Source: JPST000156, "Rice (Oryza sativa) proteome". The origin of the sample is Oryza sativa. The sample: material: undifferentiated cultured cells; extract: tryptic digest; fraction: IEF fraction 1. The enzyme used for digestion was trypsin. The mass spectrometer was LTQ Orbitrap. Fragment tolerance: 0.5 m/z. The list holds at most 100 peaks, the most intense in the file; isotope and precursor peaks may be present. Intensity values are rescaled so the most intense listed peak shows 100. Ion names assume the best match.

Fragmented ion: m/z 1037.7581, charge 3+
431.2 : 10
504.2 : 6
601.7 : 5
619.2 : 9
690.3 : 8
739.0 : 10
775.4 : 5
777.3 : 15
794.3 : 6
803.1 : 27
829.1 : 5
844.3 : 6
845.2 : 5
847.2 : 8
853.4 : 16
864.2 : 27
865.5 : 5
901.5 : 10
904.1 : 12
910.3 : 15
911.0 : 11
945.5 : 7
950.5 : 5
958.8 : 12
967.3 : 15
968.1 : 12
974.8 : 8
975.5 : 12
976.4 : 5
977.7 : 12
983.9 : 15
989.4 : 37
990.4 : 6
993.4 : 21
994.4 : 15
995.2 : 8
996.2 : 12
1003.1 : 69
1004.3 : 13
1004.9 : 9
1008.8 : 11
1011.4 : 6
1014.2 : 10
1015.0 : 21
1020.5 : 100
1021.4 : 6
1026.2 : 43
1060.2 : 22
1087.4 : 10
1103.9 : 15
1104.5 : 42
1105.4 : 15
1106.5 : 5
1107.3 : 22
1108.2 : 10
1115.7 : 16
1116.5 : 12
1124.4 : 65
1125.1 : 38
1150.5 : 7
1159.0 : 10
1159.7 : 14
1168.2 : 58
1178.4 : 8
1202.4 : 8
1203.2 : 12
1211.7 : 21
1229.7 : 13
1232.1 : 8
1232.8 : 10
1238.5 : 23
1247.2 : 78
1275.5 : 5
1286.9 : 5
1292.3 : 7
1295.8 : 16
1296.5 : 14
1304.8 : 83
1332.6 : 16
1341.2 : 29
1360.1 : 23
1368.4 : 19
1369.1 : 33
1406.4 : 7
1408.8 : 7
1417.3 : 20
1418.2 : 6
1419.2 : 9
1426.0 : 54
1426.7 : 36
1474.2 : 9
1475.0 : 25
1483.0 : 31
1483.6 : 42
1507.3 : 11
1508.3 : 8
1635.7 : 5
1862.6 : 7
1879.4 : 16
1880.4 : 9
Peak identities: 431.2: b3, 504.2: y4, 619.2: y5, 690.3: y6, 739.0: b12^2, 775.4: b6, 777.3: y7, 803.1: b13^2, 844.3: b14-H2O^2, 847.2: y8-NH3, 853.4: b14^2, 864.2: y8, 901.5: b15-H2O^2, 904.1: b7, 910.3: b15^2, 967.3: b16^2, 989.4: b26^3, 993.4: y9, 994.4: y9+i, 1003.1: b17^2, 1004.9: y18^2, 1060.2: b18^2 or y19-H2O^2, 1087.4: b9-NH3, 1104.5: y20^2 or b9, 1107.3: y10, 1108.2: y10+i, 1124.4: b19^2, 1159.0: b20-H2O^2, 1168.2: b20^2, 1178.4: y11, 1202.4: b21-H2O^2, 1211.7: b21^2, 1247.2: b22^2, 1275.5: y12-NH3, 1304.8: b23^2, 1341.2: y24^2, 1369.1: b24^2, 1406.4: y13, 1417.3: b25-H2O^2, 1419.2: y25^2, 1426.0: b25^2, 1474.2: b26-H2O^2, 1483.6: b26^2, 1635.7: y15
Peptide candidates:
* C[Carbamidomethyl]NRPSC[Carbamidomethyl]EAEKPFQTNNANESSADQDNQ (0.99)
Modifications: carbamidomethylation on C1 and carbamidomethylation on C6; Theoretical neutral mass: 3110.2690 Da; Bond coverage: 20 of 26; Measured neutral mass: 3110.252 Da